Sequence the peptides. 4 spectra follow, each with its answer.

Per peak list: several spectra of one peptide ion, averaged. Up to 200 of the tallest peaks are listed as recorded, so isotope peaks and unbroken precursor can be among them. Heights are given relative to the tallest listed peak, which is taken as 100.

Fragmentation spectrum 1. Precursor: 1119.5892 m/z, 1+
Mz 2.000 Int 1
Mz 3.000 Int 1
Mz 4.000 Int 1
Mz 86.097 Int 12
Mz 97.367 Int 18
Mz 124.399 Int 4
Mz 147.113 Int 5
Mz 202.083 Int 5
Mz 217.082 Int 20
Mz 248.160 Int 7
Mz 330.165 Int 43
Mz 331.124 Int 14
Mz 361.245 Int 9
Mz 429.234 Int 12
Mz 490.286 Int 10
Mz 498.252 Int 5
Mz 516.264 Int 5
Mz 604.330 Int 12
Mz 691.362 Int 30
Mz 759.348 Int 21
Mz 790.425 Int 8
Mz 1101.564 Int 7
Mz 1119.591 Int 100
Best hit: SELVSNELTK 0.99
Cleavages seen: 8 of 9; Protein match: Protein translocase subunit SecA (secA, P10408)
Assigned peaks: imm L/I at 86.097 | y1 at 147.113 | internal SN at 202.083 | b2 at 217.082 | y2 at 248.160 | b3 at 330.165 | internal SNE at 331.124 | y3 at 361.245 | b4 at 429.234 | y4 at 490.286 | b5-H2O at 498.252 | b5 at 516.264 | y5 at 604.330 | y6 at 691.362 | b7 at 759.348 | y7 at 790.425 | parent at 1119.591

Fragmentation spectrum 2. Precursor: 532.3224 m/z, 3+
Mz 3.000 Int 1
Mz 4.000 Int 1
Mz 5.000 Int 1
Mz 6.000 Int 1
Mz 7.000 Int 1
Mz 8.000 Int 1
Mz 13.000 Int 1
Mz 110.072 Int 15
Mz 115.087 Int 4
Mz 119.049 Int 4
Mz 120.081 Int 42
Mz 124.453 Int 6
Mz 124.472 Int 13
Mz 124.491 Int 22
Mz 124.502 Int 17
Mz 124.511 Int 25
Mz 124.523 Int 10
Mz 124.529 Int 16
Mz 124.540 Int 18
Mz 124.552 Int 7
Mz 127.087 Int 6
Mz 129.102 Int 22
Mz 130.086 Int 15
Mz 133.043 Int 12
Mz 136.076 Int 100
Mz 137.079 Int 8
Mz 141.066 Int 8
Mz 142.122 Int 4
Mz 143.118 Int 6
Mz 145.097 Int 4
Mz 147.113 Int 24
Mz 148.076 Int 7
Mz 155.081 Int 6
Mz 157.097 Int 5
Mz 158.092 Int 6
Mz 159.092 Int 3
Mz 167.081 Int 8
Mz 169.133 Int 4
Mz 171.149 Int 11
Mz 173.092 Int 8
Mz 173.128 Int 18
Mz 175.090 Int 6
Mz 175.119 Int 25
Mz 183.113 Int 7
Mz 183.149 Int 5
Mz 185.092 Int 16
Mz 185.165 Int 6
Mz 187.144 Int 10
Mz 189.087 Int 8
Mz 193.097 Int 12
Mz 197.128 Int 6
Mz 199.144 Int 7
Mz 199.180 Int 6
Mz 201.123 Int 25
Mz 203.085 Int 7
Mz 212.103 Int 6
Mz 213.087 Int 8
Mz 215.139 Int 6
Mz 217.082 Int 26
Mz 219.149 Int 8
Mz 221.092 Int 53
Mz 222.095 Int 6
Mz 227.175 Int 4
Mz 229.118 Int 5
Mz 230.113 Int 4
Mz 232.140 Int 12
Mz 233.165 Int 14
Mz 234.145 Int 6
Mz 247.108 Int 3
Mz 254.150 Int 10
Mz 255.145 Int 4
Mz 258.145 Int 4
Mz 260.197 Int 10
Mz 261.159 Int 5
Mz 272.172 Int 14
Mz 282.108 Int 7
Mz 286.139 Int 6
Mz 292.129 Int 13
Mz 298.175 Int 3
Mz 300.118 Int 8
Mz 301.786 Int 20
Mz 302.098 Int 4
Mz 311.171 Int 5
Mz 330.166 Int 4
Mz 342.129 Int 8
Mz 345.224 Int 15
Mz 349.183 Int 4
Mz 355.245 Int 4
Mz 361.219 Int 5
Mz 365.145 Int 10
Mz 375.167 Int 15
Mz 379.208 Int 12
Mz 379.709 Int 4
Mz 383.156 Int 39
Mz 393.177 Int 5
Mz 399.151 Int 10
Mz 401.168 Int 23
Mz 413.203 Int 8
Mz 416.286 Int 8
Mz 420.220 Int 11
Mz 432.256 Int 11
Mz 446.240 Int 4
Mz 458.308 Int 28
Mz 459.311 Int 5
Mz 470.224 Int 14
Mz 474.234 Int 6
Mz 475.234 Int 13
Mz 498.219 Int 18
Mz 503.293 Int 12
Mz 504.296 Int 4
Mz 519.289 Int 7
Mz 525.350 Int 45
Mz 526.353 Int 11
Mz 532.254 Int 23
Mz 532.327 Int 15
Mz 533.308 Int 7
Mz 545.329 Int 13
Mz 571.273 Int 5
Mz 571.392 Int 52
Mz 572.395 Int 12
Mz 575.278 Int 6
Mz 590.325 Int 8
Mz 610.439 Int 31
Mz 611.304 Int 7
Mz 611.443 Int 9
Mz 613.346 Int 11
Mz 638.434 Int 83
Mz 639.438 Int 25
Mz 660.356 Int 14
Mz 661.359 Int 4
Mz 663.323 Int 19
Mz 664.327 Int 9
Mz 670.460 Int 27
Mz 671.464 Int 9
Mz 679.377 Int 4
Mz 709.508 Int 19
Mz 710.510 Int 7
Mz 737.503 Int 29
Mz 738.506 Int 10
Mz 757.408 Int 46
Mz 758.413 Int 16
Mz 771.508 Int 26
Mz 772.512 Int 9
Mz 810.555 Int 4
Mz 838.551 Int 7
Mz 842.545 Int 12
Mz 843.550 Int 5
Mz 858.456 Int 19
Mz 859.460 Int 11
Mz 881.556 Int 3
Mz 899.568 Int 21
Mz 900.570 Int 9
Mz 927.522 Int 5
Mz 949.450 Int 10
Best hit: RVVLGLVTPDEGVIK 0.99
Cleavages seen: 10 of 14; Protein match: Zinc import ATP-binding protein ZnuC (znuC, P0A9X1)
Assigned peaks: b2-NH3^2+ at 120.081 | y1-H2O at 129.102 | y1-NH3 at 130.086 | y1 at 147.113 | y2 at 260.197 | internal EGV at 286.139 | internal VTP at 298.175 | internal DEG at 302.098 | internal PDE at 342.129 | b3 at 355.245 | y7^2+ at 379.208 | y7^2+ iso1 at 379.709 | internal PDEG at 399.151 | internal DEGV at 401.168 | internal VTPD at 413.203 | y4 at 416.286 | internal PDEGV at 498.219 | b5 at 525.350 | b5 iso1 at 526.353 | parent^3+ at 532.327 | y5 at 545.329 | a6 at 610.439 | internal PDEGVI at 611.304 | a6 iso1 at 611.443 | b6 at 638.434 | b6 iso1 at 639.438 | y6 at 660.356 | y6 iso1 at 661.359 | a7 at 709.508 | a7 iso1 at 710.510 | b7 at 737.503 | b7 iso1 at 738.506 | y7 at 757.408 | y7 iso1 at 758.413 | a8 at 810.555 | b8 at 838.551 | y8 at 858.456 | y8 iso1 at 859.460

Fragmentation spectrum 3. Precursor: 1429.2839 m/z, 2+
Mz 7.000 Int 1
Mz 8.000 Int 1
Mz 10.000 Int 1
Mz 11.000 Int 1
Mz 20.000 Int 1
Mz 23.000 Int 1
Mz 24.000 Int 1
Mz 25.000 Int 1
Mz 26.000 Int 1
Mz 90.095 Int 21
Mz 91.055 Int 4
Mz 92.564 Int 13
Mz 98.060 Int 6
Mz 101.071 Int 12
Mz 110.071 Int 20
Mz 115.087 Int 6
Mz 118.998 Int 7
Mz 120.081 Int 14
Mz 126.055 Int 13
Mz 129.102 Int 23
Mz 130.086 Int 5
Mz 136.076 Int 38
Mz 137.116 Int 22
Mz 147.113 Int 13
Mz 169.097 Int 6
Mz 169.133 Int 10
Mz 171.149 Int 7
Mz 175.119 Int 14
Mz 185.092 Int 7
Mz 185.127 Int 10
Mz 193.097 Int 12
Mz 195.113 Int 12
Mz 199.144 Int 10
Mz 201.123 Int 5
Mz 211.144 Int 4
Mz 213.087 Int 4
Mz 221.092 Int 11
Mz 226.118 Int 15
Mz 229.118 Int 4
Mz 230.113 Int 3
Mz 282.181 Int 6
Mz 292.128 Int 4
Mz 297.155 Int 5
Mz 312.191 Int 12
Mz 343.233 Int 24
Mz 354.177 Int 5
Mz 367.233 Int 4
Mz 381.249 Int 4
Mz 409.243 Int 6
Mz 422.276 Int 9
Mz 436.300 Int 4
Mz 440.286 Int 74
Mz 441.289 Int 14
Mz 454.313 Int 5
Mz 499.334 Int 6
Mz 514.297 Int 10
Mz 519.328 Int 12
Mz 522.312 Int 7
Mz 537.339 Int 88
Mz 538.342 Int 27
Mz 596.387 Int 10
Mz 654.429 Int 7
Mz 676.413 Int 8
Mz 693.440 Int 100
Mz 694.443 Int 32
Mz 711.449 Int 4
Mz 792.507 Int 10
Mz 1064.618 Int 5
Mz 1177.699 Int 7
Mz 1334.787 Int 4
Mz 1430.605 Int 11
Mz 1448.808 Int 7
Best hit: RVVVSLGPQGALGVDSENCIQVVPPPVK 0.90
Cleavages seen: 10 of 27; Protein match: ATP-dependent 6-phosphofructokinase isozyme 2 (pfkB, P06999)
Assigned peaks: imm Q at 101.071 | y1-H2O at 129.102 | y1-NH3 at 130.086 | y1 at 147.113 | internal VV-CO at 171.149 | internal AL at 185.127 | internal PP at 195.113 | internal VV at 199.144 | internal SL at 201.123 | internal PQ at 226.118 | y3 at 343.233 | internal PQGA at 354.177 | y4-H2O at 422.276 | b4-H2O at 436.300 | y4 at 440.286 | y4 iso1 at 441.289 | b4 at 454.313 | y5 at 537.339 | y5 iso1 at 538.342 | b6 at 654.429 | b7-H2O at 693.440 | b7-H2O iso1 at 694.443 | b7 at 711.449 | b11 at 1064.618 | b12 at 1177.699 | b15 at 1448.808

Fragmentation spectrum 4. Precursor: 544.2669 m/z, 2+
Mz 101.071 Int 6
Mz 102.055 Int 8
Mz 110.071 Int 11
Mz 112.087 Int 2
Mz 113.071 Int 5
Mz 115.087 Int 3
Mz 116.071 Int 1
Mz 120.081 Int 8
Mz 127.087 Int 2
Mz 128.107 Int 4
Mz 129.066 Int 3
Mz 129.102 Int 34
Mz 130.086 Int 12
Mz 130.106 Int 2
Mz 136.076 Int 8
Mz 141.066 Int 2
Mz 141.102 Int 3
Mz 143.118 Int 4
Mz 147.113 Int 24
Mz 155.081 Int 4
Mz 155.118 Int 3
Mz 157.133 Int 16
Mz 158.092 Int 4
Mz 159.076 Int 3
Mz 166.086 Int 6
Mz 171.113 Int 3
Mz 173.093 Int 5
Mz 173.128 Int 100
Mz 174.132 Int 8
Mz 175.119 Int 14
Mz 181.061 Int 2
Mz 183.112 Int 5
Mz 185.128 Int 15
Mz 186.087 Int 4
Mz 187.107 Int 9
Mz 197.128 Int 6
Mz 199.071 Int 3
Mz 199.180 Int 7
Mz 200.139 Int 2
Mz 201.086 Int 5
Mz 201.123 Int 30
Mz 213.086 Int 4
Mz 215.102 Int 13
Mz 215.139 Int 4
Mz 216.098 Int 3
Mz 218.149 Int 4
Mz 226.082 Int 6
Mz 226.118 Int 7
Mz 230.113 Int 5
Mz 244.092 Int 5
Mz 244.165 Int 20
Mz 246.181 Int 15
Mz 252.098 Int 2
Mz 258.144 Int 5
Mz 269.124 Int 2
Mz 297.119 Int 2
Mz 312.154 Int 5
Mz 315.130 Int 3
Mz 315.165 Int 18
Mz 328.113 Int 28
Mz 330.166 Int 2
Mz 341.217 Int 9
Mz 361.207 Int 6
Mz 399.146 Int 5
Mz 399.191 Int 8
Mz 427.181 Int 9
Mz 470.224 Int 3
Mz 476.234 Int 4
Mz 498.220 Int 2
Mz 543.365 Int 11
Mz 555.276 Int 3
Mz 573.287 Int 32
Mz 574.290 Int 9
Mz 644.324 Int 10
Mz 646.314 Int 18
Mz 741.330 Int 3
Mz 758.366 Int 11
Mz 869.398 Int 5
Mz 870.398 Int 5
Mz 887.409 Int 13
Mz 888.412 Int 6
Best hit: SLENAPDDVK 0.99
Cleavages seen: 8 of 9; Protein match: Uncharacterized protein YbaM (ybaM, P45807)
Assigned peaks: imm E at 102.055 | y1-H2O at 129.102 | y1-NH3 at 130.086 | y1-H2O iso1 at 130.106 | y1 at 147.113 | internal NA-CO at 158.092 | a2 at 173.128 | a2 iso1 at 174.132 | b2-H2O at 183.112 | internal NA at 186.087 | internal DV-CO at 187.107 | b2 at 201.123 | internal PD at 213.086 | internal DV at 215.102 | internal EN-CO at 216.098 | internal EN-H2O at 226.082 | internal EN at 244.092 | y2 at 246.181 | internal ENA-H2O at 297.119 | b3-H2O at 312.154 | internal ENA at 315.130 | internal PDD at 328.113 | b3 at 330.166 | y3 at 361.207 | internal APDD at 399.146 | b4-NH3 at 427.181 | y4 at 476.234 | b5-NH3 at 498.220 | y5-H2O at 555.276 | y5 at 573.287 | y5 iso1 at 574.290 | y6 at 644.324 | y7 at 758.366 | y8-H2O at 869.398 | y8-H2O iso1 at 870.398 | y8 at 887.409 | y8 iso1 at 888.412

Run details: The sample was prepared from Escherichia coli. Ions fragmented via HCD.